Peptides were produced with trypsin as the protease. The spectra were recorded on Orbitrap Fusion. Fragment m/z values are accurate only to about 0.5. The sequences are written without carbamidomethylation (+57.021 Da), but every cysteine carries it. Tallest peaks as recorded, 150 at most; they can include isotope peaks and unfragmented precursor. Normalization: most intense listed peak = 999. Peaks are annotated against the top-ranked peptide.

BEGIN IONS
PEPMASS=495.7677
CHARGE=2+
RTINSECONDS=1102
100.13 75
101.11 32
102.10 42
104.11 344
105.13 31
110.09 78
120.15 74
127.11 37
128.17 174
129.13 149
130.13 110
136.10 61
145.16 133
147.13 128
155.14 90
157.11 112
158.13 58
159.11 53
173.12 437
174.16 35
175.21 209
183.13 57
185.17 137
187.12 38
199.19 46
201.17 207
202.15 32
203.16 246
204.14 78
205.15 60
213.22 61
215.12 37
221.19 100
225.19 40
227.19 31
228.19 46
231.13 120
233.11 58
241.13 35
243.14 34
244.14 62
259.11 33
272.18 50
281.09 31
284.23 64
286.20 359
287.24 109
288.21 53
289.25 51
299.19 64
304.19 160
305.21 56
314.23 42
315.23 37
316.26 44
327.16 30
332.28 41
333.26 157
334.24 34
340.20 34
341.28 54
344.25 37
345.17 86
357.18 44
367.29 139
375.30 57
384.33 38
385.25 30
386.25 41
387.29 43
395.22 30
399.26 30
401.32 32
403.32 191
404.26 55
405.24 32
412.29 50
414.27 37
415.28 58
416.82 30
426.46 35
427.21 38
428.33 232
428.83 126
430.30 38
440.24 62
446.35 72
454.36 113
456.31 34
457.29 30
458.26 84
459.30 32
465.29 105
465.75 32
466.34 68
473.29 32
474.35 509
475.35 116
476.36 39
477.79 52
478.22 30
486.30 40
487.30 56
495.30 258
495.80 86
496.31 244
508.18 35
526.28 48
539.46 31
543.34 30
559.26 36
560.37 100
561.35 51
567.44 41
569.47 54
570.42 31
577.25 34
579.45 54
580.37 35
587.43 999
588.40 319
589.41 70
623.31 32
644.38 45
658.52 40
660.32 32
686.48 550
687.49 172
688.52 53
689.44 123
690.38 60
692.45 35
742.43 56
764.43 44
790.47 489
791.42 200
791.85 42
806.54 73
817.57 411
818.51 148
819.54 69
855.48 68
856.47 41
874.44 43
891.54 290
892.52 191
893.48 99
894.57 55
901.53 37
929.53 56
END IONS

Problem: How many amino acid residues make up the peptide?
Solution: Peptide length = 8 residues.

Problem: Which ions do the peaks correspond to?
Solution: 147.13 = y1 +K; 333.26 = y2 +W; 560.37 = y4 +NL; 689.44 = y5 +E; 345.17 = y5^2; 790.47 = y6 +T; 891.54 = y7 +T; 201.17 = b2 +VT; 428.33 = y3-H2O; 183.13 = b2-H2O; 284.23 = b3-H2O; 173.12 = a2; 690.38 = y5 isotope; 791.42 = y6 isotope; 892.52 = y7 isotope

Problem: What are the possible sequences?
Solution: VTTENLWK - 0.99

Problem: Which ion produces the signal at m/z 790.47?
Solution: The ion observed at m/z 790.47 is y6. It represents the last 6 residues (TENLWK), charge 1+.

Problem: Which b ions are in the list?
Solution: b2.

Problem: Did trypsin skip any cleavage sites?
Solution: Zero missed sites.